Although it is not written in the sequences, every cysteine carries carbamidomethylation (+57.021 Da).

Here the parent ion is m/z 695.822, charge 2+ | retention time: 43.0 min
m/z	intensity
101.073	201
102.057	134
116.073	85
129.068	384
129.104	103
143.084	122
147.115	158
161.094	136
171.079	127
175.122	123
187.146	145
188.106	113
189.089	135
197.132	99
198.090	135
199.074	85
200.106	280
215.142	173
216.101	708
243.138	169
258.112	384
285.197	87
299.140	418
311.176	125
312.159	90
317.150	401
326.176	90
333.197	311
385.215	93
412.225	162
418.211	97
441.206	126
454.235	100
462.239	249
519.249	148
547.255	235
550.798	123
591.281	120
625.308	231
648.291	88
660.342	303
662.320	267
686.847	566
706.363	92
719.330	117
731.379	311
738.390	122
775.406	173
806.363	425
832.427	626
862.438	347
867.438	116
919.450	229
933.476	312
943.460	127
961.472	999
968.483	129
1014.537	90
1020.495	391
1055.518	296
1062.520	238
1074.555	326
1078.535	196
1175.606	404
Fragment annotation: 333.197 is y2, 1055.518 is y8, 462.239 is y3, 625.308 is y4, 147.115 is y1, 161.094 is a2, 189.089 is b2, 102.057 is E immonium, 968.483 is y7, 171.079 is b2-18, 738.390 is y5, 867.438 is y6, 129.104 is y1-18
Possible identities: {"STM(ox)STEIYEWK": 0.90}
Monoisotopic mass: 1389.6122 Da
Intensity explained: 16%
Cleavages seen: 9 of 10
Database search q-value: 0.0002
Order not fixed by the main ion series: S1-T2
Likely interfering peptide: GAEITISAEGADEK, 2+, precursor 695.85. Ions: 129.068 is b2, 258.112 is b3, 519.249 is y5, 648.291 is y6, 719.330 is y7, 806.363 is y8, 919.450 is y9, 1020.495 is y10

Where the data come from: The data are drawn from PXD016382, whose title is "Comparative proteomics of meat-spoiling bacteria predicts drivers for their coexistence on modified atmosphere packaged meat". Sample conditions: material: bacterial cells; medium: meat simulation medium; time: exponential growth phase. Digestion was done with trypsin. Instrument and fragmentation method: Q Exactive HF-X, HCD.